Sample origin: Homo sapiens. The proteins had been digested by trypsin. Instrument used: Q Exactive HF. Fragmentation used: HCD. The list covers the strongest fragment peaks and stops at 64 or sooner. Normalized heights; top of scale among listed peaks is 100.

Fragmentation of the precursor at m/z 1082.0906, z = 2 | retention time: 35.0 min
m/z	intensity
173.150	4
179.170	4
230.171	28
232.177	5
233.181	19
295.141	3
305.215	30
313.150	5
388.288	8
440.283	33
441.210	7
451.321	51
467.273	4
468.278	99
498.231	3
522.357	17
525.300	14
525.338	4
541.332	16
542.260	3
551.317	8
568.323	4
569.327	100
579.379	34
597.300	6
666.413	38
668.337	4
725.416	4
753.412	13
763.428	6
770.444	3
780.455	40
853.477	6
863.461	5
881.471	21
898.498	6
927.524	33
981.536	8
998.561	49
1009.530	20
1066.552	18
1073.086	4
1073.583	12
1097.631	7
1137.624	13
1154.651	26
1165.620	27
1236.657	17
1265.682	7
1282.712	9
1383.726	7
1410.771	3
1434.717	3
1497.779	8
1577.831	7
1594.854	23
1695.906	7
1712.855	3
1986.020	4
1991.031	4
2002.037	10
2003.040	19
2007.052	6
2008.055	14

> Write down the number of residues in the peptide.
Peptide length = 15 residues.

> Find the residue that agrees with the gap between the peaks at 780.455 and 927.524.
The gap comes to 147.069. The residue that fits is phenylalanine (F), residue mass 147.068.

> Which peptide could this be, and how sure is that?
(+304.21)-YTPSQQGVAFNSGAK(+304.21) (prob. 0.99)

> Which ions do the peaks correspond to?
295.14	int(PSQ-H2O)
305.22	cleaved tag
313.15	int(PSQ)
440.28	a1
441.21	int(PSQQ)
451.32	y1
468.28	b1
498.23	int(PSQQG)
522.36	y2
541.33	a2
551.32	b2-H2O
569.33	b2
579.38	y3
597.30	int(PSQQGV)
666.41	y4
725.42	a4
753.41	b4
763.43	y5-NH3
780.46	y5
853.48	a5
863.46	b5-H2O
881.47	b5
927.52	y6
981.54	y7-NH3
998.56	y7
1009.53	b6
1066.55	b7
1073.09	p-H2O²⁺
1073.58	p-NH3²⁺
1097.63	y8
1137.62	y9-NH3
1154.65	y9
1165.62	b8
1236.66	b9
1265.68	y10-NH3
1282.71	y10
1383.73	b10
1410.77	y11
1497.78	b11
1577.83	y13-NH3
1594.85	y13
1695.91	y14
1712.86	b14